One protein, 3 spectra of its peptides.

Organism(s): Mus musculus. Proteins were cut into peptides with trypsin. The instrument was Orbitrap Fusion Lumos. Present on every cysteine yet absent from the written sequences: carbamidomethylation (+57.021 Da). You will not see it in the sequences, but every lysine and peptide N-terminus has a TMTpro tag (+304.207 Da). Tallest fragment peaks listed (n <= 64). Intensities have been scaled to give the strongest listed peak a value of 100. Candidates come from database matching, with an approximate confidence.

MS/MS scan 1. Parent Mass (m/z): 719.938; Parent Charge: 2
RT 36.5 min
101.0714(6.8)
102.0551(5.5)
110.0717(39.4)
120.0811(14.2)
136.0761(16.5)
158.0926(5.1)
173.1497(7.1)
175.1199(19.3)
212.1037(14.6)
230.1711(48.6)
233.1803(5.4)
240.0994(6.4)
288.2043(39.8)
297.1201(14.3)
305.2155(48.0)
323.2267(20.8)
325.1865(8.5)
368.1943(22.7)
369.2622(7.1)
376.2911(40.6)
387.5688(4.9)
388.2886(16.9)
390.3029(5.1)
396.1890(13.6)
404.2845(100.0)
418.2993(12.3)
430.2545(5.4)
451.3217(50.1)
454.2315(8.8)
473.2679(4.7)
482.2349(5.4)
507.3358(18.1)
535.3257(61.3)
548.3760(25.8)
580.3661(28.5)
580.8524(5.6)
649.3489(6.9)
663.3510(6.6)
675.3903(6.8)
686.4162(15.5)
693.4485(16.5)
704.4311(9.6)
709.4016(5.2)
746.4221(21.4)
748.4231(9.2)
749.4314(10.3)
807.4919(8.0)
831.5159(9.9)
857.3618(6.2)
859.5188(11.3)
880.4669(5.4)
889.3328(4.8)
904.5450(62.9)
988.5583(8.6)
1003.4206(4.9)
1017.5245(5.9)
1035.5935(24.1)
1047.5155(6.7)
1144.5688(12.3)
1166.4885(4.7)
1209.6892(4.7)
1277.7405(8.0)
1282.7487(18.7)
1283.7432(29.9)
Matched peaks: y1 +K at 451.3217; y2 +E at 580.3661; y3 +I at 693.4485; y4 +N at 807.4919; y5 +P at 904.5450; y6 +M at 1035.5935; b1 +V at 404.2845; b2 +M at 535.3257; b4 +PN at 746.4221; b6 +IE at 988.5583; a1 at 376.2911; a2 at 507.3358; int. PN at 212.1037; int. PNI at 325.1865; int. PNIE at 454.2315; imm E at 102.0551; cleaved tag at 305.2155
Top hit: VMPNIEK
Estimated confidence: very high, 99%

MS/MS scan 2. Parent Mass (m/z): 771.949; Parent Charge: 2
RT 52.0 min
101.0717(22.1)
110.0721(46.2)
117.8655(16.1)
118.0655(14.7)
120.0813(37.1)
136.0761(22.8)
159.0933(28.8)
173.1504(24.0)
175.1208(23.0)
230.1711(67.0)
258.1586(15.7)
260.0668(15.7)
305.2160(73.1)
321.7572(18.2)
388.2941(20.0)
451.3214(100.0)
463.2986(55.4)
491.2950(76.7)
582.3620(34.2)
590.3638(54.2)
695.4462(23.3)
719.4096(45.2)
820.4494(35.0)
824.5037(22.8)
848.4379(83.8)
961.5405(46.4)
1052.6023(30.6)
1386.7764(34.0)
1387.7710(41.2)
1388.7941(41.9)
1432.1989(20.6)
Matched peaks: y1 +K at 451.3214; y2 +M at 582.3620; y3 +L at 695.4462; y6 +VEE at 1052.6023; b1 +W at 491.2950; b2 +V at 590.3638; b3 +E at 719.4096; b5 +EL at 961.5405; a1 at 463.2986; imm W at 159.0933; cleaved tag at 305.2160
Top hit: WVEELMK
Estimated confidence: very high, 99%

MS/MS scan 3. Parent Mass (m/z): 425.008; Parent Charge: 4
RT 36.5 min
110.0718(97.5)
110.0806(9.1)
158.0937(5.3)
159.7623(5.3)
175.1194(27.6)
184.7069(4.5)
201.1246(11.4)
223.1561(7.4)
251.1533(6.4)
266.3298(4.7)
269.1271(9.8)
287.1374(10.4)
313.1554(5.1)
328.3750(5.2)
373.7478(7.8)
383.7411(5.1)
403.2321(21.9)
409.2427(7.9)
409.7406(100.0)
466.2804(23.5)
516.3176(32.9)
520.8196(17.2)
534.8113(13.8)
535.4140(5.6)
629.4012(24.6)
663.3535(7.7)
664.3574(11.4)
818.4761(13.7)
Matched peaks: y1 +R at 175.1194; y3 +VE at 403.2321; y4 +L at 516.3176; y5 +L at 629.4012; b4 at 818.4761; b4++ at 409.7406; b5++ +L at 466.2804; b6++ +H at 534.8113; y1-NH3 at 158.0937; y2-NH3 at 287.1374; int. LH-CO at 223.1561; int. LH at 251.1533; imm H at 110.0718
Top hit: RIEDLHLLVER
Estimated confidence: very high, 99%

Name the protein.
Autotaxin (Enpp2, Q9R1E6).

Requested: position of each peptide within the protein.
VMPNIEK (184-190), RIEDLHLLVER (439-449), WVEELMK (814-820).

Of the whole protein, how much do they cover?
25 of 862 residues, which is 3%.